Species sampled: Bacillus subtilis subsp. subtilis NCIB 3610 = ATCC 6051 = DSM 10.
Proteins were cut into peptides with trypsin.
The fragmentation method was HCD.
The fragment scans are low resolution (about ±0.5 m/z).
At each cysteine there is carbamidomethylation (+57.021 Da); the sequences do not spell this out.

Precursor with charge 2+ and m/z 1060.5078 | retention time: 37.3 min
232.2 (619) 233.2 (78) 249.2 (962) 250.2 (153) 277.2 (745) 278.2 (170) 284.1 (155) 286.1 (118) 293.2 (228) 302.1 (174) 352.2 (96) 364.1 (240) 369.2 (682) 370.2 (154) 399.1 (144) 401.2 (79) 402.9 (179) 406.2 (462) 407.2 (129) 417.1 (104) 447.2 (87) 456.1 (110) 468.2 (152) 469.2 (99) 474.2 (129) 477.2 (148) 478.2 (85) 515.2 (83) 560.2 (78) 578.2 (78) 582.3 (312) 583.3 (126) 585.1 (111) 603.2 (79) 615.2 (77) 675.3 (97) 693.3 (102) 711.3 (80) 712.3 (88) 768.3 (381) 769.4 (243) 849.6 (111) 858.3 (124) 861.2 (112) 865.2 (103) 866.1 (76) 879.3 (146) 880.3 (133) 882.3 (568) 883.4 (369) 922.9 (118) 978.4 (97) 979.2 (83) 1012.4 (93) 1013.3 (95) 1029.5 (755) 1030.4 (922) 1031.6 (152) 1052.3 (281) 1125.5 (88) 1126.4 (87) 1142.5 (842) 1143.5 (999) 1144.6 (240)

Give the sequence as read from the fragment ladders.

Precursor neutral mass is 2119.001 Da (m/z 1060.5078, charge state 2+).

Here is the y series, read from the C-terminus and starting from water plus a proton (19.018):
y2 232.2: +213.2 = possibly G + R, or N + V
y3 369.2: +137.0 = H
y4 468.2: +99.0 = V
y5 582.3: +114.1 = N
y6 711.3: +129.0 = E
y7 768.3: +57.0 = G
y8 882.3: +114.0 = N
y9 1029.5: +147.2 = F
y10 1142.5: +113.0 = L/I
Taking the last y ion from MH+ leaves 977.5 = an unresolved gap

b ladder (N-terminus first), start = proton (1.007):
b2 277.2: +276.2 = possibly E + F, or E + M(+15.99), or L/I + Y
b3 406.2: +129.0 = E
b4 477.2: +71.0 = A
b5 578.2: +101.0 = T
b6 693.3: +115.1 = D
b(n) 879.3: +186.0 = possibly W, or A + D, or E + G, or S + V
b(n) 978.4: +99.1 = V

Combined: <276.2>EATD<186.0>VLFNGENVH<213.2>. These steps give only the mass of each gap. Each L may be isoleucine.

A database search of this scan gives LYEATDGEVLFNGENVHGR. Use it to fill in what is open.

LY weighs 276.147, for the gap of 276.2.
GE weighs 186.064, for the gap of 186.0.
GR weighs 213.123, for the gap of 213.2.
Calculated mass 2118.997 Da; observed 2119.001 Da.

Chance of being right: 99%
Fragment annotation: {"a2": 249.2, "y10": 1142.5, "y9": 1029.5, "b2": 277.2, "y3": 369.2, "y2": 232.2, "y8": 882.3, "b3": 406.2, "y7": 768.3, "y8 iso1": 883.4, "y5": 582.3, "y7 iso1": 769.4, "y3 iso1": 370.2, "y4": 468.2, "b4": 477.2, "b8": 879.3, "b3 iso1": 407.2, "y5 iso1": 583.3, "b6": 693.3, "b9": 978.4, "b6-H2O": 675.3, "y9++": 515.2, "y6": 711.3, "b5": 578.2, "b5-H2O": 560.2}